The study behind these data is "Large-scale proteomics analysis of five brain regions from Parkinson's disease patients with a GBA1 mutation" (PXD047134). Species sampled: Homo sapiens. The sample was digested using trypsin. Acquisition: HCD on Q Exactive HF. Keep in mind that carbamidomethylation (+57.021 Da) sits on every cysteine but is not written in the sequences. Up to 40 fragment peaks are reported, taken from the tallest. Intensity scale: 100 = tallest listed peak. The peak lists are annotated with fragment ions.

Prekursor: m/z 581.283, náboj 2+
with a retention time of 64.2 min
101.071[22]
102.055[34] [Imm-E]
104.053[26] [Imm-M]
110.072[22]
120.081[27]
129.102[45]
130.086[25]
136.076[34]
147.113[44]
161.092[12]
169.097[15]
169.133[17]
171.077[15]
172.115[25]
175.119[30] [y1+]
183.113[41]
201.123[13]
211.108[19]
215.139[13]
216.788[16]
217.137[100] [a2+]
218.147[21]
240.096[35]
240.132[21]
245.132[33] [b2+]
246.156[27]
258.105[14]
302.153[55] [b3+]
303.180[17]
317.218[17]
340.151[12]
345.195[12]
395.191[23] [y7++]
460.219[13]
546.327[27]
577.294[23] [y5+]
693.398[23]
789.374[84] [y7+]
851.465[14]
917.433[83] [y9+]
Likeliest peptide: MLGAPDESSVR
Chance of being right: 99%
Molecular formula: C47H80N14O18S
Calculated monoisotopic mass: 1160.5496 Da
Intensity explained: 43%
Bond coverage: 5 of 10
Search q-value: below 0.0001
Protein's organism: Homo sapiens
Observed mass: 1160.551 Da